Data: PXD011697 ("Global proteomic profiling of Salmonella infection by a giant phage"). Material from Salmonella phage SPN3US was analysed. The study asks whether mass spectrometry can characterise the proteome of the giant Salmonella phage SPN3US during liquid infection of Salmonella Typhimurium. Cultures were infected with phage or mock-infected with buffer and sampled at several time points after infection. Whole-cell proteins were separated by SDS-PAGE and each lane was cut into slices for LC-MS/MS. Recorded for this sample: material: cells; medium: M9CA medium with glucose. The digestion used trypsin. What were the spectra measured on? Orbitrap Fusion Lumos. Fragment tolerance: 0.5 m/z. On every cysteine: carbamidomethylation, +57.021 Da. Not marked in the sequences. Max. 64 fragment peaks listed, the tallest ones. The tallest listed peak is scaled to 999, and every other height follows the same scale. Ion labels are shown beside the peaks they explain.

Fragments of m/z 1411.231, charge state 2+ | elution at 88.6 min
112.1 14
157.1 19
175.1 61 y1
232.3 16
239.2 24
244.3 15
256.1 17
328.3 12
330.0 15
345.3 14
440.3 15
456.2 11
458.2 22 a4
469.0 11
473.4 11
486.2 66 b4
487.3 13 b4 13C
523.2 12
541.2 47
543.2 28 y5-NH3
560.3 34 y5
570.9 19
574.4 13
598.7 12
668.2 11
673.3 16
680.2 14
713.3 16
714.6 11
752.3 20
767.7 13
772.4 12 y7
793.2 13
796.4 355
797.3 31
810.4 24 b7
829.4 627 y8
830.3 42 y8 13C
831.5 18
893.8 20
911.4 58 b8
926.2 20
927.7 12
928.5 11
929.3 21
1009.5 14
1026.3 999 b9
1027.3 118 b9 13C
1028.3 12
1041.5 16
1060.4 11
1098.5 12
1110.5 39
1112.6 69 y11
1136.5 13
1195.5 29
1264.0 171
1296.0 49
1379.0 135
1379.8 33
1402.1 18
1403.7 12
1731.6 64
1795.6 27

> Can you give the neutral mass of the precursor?
2820.447 Da; that is (m/z − 1.00728) times 2.

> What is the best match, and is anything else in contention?
DDVRPLNTDPNILVM(ox)PADGVISQLGR
Estimated probability: 99%
Could also be: n/a

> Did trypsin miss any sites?
It has none.